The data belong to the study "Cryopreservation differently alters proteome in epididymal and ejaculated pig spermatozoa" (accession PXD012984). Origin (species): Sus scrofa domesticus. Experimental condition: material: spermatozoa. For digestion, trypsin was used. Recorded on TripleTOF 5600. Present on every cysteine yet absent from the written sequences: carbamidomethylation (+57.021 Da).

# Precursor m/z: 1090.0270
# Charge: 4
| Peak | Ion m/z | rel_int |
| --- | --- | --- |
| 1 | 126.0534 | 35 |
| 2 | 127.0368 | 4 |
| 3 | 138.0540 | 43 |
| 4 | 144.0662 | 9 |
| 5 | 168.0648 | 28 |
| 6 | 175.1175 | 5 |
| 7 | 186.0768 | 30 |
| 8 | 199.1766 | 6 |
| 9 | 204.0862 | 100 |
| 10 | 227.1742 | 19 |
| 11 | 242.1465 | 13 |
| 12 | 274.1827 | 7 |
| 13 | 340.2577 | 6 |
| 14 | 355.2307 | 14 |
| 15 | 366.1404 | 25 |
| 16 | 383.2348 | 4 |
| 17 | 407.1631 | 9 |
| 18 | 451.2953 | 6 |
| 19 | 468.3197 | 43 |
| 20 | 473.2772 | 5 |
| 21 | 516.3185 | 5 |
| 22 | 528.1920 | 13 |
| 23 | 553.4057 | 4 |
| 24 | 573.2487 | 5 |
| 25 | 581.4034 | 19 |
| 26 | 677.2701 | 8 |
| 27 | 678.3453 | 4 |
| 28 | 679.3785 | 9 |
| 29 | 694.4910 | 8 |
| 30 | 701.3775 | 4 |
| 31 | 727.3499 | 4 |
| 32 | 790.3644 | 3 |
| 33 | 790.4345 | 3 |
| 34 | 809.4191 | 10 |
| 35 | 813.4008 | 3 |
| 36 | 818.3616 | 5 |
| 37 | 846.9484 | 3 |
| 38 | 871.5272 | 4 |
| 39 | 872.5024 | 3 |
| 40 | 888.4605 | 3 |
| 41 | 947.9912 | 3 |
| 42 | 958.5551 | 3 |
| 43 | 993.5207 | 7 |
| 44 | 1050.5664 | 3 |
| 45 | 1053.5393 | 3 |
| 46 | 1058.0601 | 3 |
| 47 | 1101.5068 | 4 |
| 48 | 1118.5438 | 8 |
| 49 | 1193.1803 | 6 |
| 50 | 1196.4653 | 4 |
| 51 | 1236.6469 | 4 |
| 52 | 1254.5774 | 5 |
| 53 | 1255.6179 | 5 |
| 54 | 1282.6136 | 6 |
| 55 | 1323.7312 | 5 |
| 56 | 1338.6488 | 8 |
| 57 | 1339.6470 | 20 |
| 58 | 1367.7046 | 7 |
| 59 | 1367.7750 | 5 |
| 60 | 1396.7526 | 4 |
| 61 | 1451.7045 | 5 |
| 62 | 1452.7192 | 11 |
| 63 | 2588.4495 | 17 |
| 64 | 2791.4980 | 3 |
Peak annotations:
mz,ion
138.0540,oxonium HexNAc fragment
144.0662,oxonium HexNAc fragment
168.0648,oxonium HexNAc-2H2O
175.1175,y1
186.0768,oxonium HexNAc-H2O
199.1766,a2
204.0862,oxonium HexNAc
227.1742,b2
274.1827,y2
340.2577,b3
366.1404,oxonium HexHexNAc
451.2953,b4-NH3
468.3197,b4
516.3185,y4
528.1920,oxonium Hex2HexNAc
553.4057,a5
581.4034,b5
679.3785,y5
694.4910,b6
993.5207,y8
1193.1803,Y0++
1367.7046,y11
1367.7750,Y1+Fuc++
2588.4495,Y1
2791.4980,Y2
Match: IILQILPLNLTCGKEYLEVR plus an N-glycan near 1972 Da; its composition is open 90%
Precursor neutral mass: 4356.079 Da